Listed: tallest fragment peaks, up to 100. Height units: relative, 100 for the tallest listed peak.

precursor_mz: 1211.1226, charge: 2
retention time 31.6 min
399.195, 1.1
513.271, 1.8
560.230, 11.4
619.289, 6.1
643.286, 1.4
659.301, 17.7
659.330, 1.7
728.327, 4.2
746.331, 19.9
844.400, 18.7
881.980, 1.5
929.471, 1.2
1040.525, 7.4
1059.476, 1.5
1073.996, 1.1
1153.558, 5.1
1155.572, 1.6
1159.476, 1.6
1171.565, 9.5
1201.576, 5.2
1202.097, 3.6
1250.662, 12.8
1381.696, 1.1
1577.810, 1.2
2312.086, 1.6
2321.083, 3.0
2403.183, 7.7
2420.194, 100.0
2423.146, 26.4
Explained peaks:
619.289 → y5+
844.400 → y7+ +PQ
1040.525 → y9+ +PV
1250.662 → y11+ +PL
560.230 → b5+
659.301 → b6+ +V
746.331 → b7+ +S
1171.565 → b11+
1381.696 → b13+ +PL
1577.810 → b15+ +PV
728.327 → b7-H2O+
1153.558 → b11-H2O+
1202.097 → p-H2O++
Putative IDs:
1. (cam)-SESAQVSPNTIPLPVPQPNTC(cam)K - 35%

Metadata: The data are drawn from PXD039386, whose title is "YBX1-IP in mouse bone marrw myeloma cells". Sample from Mus musculus. Experimental condition: material: bone marrow myeloma cells; treatment: immunoprecipitation with anti-YBX1 antibody; extract: YBX1 immunoprecipitate, in-gel trypsin digest. Peptides were produced with trypsin as the protease. MS instrument: Q Exactive HF | fragmentation: CID.